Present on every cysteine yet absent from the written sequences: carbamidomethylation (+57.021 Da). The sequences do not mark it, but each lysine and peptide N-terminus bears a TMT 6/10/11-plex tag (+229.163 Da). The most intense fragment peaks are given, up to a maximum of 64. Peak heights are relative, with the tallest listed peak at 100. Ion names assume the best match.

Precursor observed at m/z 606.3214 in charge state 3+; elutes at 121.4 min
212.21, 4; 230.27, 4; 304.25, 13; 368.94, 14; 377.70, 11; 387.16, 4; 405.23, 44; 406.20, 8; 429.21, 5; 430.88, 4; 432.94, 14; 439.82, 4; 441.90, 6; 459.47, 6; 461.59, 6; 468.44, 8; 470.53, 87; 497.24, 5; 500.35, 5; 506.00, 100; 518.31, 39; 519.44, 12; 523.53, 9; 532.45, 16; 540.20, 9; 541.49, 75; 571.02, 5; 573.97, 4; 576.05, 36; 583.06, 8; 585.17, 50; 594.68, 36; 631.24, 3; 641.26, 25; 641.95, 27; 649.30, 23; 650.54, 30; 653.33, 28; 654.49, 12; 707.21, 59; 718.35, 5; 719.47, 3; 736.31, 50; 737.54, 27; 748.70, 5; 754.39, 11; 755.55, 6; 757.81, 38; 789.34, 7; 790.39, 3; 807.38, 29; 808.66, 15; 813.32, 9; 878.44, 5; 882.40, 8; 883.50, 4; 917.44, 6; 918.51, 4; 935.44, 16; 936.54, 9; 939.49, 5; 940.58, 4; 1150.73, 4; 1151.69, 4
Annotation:
304.25: y2
377.70: b4 2+
387.16: y3-H2O
405.23: y3
406.20: y3 iso1
430.88: y8-H2O 2+
439.82: y8 2+
468.44: y9 2+
500.35: y4-H2O
506.00: b7 2+
518.31: y4
519.44: y4 iso1
532.45: y10 2+ or b8-H2O 2+
540.20: b2
541.49: b8 2+
576.05: b9-H2O 2+
583.06: y11 2+
585.17: b9 2+
641.26: b10-H2O 2+
649.30: y5
650.54: b10 2+
653.33: b3
654.49: b3 iso1
707.21: b11 2+
718.35: y6-H2O
736.31: y6
754.39: b4
755.55: b4 iso1
757.81: b12 2+
789.34: y7-H2O
807.38: y7
878.44: y8
882.40: b5
883.50: b5 iso1
917.44: y9-H2O
918.51: y9-H2O iso1
935.44: y9
936.54: y9 iso1
939.49: b6
Suggested sequence: FYITQGAASMLTER (99%)
Mods: only the fixed ones; Backbone bonds with an ion: 11 of 13; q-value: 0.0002; Species: Paratrimastix pyriformis; Residues whose order the peaks leave open: F1-Y2, E13-R14

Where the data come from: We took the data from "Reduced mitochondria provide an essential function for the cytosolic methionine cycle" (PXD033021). Species sampled: Paratrimastix pyriformis. The sample: material: cells; tmt channels: differential centrifugation subcellular fractions (LOPIT). The protein sample was treated with trypsin for digestion. Instrument used: Orbitrap Fusion. Fragmentation used: CID. Fragment m/z values are accurate only to about 0.5.